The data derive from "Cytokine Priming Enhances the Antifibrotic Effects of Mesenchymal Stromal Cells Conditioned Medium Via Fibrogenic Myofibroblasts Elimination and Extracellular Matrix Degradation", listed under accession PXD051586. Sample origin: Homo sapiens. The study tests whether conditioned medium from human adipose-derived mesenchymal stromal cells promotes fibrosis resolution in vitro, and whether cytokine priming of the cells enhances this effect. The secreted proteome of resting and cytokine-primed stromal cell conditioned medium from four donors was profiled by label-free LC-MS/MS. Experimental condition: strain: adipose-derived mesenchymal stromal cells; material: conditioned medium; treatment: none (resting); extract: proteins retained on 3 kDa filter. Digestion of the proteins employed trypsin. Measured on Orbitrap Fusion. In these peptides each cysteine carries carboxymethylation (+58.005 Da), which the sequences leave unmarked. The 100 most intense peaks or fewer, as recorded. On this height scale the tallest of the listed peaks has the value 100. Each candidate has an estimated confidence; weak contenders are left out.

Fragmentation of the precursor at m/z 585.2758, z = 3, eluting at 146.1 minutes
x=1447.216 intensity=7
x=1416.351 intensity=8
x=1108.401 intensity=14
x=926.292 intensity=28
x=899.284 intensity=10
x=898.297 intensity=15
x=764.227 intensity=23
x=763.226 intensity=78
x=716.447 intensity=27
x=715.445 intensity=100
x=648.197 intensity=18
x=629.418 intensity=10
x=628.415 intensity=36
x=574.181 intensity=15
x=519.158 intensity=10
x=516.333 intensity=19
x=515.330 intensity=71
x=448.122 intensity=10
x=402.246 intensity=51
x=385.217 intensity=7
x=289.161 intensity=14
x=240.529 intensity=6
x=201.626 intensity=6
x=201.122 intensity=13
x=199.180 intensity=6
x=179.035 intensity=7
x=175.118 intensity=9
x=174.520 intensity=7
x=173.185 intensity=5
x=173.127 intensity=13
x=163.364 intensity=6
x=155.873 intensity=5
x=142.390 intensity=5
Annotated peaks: 175.118 [y1 +R]; 289.161 [y2 +N]; 402.246 [y3 +L]; 515.330 [y4 +I]; 628.415 [y5 +L]; 715.445 [y6 +S]; 519.158 [b4]; 648.197 [b5 +E]; 763.226 [b6 +D]; 926.292 [b7 +Y]; 385.217 [y3-NH3]; 1108.401 [b9-H2O]; 898.297 [a7]; 173.127 [internal-LS-CO]; 201.122 [internal-LS]; 516.333 [y4 iso1]; 629.418 [y5 iso1]; 716.447 [y6 iso1]; 764.227 [b6 iso1]
Peptide: [+27.9949]-MPCTEDYLSLILNR
Probability: 80%
Not ruled out: MPCT[+27.9949]EDYLSLILNR (10%)
Same sequence; the site is what is uncertain.
Source protein: Albumin (ALB, P02769) | Position in protein: 469-482 | Protein's organism: Bos taurus | Observed mass: 1752.806 Da